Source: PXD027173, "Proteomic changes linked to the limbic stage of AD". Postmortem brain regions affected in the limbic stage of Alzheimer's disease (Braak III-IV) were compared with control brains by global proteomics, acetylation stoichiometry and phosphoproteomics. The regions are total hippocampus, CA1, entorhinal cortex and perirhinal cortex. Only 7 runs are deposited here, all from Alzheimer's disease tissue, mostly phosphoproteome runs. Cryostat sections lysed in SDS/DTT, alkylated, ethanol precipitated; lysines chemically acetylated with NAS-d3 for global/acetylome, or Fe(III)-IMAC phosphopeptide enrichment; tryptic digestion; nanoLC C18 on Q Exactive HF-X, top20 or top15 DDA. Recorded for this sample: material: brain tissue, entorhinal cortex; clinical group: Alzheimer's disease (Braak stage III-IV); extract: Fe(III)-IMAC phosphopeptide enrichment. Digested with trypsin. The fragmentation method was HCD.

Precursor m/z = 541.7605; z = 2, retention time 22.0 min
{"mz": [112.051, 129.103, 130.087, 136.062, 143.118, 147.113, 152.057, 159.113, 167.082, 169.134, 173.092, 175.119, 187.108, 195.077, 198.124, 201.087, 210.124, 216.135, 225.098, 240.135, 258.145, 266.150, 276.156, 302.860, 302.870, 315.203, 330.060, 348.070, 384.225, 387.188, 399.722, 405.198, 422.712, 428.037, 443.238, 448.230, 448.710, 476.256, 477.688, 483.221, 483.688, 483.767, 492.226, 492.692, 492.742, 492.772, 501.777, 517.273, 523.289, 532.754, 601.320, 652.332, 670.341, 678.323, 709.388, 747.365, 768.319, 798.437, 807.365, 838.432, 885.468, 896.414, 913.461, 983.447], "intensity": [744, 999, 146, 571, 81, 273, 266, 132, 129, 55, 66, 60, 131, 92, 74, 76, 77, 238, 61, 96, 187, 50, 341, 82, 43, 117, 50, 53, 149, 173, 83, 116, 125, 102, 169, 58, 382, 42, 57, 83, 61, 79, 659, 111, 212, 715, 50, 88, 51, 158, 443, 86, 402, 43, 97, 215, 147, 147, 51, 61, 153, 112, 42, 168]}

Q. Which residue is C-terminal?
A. Lysine [K].

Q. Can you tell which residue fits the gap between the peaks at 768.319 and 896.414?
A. With a residue mass of 128.095, lysine (K) matches the gap of 128.095.

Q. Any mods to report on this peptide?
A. Yes. Present: phosphorylation on S4.

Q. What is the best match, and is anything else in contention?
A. VSKS[Phospho]PVEEK, probability 99%

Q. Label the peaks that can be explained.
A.
129.103 y1-H2O
492.772 prec-H3PO4++
492.226 y8++
601.320 y5
670.341 y6-H3PO4
448.710 y7++
276.156 y2
147.113 y1
216.135 int. SK
258.145 y2-H2O
387.188 y3-H2O
443.238 y8-H3PO4++
983.447 y8
532.754 prec-H2O++
885.468 y8-H3PO4
384.225 b4-H3PO4
798.437 y7-H3PO4
768.319 y6
130.087 y1-NH3
159.113 a2
187.108 b2
315.203 b3
405.198 y3
896.414 y7
709.388 b7-H3PO4
483.221 y8-H2O++
399.722 y7-H3PO4++
198.124 int. SK-H2O
838.432 b8-H3PO4
807.365 b7
678.323 b6

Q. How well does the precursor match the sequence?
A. The calculated m/z comes out at 541.7601, for an error of +0.7 ppm.